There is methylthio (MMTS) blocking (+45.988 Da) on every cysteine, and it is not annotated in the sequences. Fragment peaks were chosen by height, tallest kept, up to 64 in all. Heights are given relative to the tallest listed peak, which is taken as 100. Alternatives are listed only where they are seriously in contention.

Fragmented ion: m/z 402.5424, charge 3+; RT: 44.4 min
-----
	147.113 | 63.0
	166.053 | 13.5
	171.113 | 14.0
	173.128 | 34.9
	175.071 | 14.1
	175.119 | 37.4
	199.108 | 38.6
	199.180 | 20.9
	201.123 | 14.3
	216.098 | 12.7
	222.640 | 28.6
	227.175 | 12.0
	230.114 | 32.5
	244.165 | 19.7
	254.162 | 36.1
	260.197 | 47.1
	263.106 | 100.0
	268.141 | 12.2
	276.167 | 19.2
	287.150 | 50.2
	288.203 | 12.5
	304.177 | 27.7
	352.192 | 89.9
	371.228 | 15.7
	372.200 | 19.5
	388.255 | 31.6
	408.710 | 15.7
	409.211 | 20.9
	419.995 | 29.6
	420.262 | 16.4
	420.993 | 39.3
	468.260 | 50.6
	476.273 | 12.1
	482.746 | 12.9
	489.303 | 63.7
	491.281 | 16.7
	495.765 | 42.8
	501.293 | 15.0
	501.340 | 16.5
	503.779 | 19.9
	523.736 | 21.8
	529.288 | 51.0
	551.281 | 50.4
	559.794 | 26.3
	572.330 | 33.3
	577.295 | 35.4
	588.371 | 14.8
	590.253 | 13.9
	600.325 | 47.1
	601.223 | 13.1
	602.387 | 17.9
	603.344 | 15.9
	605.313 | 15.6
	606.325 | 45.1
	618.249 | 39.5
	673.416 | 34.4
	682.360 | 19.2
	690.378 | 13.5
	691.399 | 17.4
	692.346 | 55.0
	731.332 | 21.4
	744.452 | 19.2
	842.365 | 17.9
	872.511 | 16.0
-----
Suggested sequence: SQRPCVTQIK (confidence 99%)
PTMs: only the fixed ones; Chemical formula: C49H88N16O15S2; Bonds covered: 8 of 9; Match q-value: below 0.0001; Protein: Krueppel-like factor 5 (Klf5, Q9Z0Z7); Precursor neutral mass: 1204.605 Da
Matched peaks: 147.113 (y1); 216.098 (b2); 260.197 (y2); 371.228 (y3-NH3); 372.200 (b3); 388.255 (y3); 408.710 (y7-H2O++); 489.303 (y4); 495.765 (y8++); 551.281 (y9-NH3++); 559.794 (y9++); 588.371 (y5); 590.253 (a5); 601.223 (b5-NH3); 618.249 (b5)

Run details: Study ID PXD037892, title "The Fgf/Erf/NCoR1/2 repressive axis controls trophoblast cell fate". The specimen is from Mus musculus. The sample was digested using trypsin. MS2 fragmentation method: HCD.